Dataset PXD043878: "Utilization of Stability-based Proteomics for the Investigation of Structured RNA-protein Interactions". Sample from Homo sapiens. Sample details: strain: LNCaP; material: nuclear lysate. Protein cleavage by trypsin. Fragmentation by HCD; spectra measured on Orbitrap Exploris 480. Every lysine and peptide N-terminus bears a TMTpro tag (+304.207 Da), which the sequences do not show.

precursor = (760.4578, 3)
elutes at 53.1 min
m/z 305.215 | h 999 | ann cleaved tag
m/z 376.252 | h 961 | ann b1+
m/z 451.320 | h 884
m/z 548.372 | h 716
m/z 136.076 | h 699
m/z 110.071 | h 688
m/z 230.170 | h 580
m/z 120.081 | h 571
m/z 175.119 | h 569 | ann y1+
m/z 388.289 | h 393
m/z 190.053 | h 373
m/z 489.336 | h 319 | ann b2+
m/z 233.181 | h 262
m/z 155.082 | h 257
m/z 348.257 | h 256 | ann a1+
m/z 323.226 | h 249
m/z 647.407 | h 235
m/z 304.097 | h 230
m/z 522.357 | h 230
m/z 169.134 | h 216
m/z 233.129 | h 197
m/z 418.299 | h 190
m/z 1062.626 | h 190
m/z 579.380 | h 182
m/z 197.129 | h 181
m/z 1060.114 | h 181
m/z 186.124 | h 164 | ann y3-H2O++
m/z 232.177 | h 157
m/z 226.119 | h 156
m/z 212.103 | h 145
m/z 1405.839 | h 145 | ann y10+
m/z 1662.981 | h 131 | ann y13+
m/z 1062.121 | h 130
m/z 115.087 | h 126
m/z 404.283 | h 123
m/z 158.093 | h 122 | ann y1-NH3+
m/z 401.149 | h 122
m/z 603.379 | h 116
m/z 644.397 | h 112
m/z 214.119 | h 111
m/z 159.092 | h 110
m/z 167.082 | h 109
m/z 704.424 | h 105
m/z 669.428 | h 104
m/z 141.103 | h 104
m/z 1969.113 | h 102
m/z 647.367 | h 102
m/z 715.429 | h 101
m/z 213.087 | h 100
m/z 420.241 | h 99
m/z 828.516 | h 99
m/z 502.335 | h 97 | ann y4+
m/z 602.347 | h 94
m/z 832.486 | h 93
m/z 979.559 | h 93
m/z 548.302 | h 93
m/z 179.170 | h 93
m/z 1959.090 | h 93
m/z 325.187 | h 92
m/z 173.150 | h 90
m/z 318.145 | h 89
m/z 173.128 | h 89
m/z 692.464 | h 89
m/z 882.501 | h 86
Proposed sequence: ALQGSLGGVEKELTLR
How sure: 90%
Next best: none found
Monoisotopic mass: 2278.3506 Da; Mass error: +0.4 ppm; Intensity explained: 25%; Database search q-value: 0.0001; Residues whose order the peaks leave open: G4-L6, G7-E12, L13-L15